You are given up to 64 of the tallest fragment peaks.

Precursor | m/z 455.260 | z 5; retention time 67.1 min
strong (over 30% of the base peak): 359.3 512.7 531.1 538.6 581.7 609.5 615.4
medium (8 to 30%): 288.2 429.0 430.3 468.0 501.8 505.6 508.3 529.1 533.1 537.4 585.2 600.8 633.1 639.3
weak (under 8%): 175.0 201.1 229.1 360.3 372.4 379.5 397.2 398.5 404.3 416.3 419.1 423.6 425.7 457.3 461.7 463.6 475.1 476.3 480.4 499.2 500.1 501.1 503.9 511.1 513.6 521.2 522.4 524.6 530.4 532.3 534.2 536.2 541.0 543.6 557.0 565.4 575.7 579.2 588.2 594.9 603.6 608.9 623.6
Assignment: DKAIKRWTIRNMVETAAIR
Est. probability: 99%
Modified residues: none
Theoretical neutral mass: 2271.2634 Da
Share of listed intensity explained: 34%
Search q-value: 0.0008
Protein's organism: Schizosaccharomyces pombe
Observed mass: 2271.264 Da
Order taken from the database: D1-M12
Ions assigned: 581.7: b14³⁺, 615.4: b15³⁺, 538.6: b13³⁺, 531.1: y5, 359.3: y3, 505.6: b12³⁺, 288.2: y2, 430.3: y4, 360.3: y3 isotope, 175.0: y1, 532.3: y5 isotope

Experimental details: Source species: Schizosaccharomyces pombe OY26. Sample conditions: strain: oy26; material: whole cell lysate; extract: in-gel digest with AspN. Enzyme used for proteolysis: Asp-N. Spectra were recorded on LTQ Orbitrap Elite using CID fragmentation. Fragment m/z values are accurate only to about 0.5.